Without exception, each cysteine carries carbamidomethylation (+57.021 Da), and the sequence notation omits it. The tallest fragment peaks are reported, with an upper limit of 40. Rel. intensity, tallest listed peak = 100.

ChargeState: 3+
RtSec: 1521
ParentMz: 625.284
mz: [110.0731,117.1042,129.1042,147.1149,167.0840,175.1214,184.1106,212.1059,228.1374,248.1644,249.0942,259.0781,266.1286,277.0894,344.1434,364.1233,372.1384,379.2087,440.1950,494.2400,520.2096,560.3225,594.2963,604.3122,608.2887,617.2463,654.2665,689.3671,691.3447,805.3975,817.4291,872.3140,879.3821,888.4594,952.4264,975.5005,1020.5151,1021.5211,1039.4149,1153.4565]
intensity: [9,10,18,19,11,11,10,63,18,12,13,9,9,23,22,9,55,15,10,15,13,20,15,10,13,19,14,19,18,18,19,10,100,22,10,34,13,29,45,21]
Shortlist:
1. HQLDNQGEM[Oxidation]NSNDSIR, 90%
Formula: C72H116N26O31S
Theoretical neutral mass: 1872.8021 Da
Explained intensity: 16%
Bonds covered: 9 of 15
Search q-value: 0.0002
From protein: DNA translocase FtsK (RAK27_14605, A0AAW9JSU8)
Protein positions: 502-517
Protein's organism: Carnobacterium maltaromaticum
Assignments: 110.07 = immonium H, 175.12 = y_1+, 266.13 = b_2+, 379.21 = b_3+, 494.24 = b_4+, 604.31 = y_5+, 608.29 = b_5+, 691.34 = y_6+, 805.40 = y_7+, 952.43 = y_8+

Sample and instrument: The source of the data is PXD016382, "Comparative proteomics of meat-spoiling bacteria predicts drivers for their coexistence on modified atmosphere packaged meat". The sample: material: bacterial cells; medium: meat simulation medium; time: exponential growth phase. Digested with trypsin. Acquisition: HCD on Q Exactive HF-X.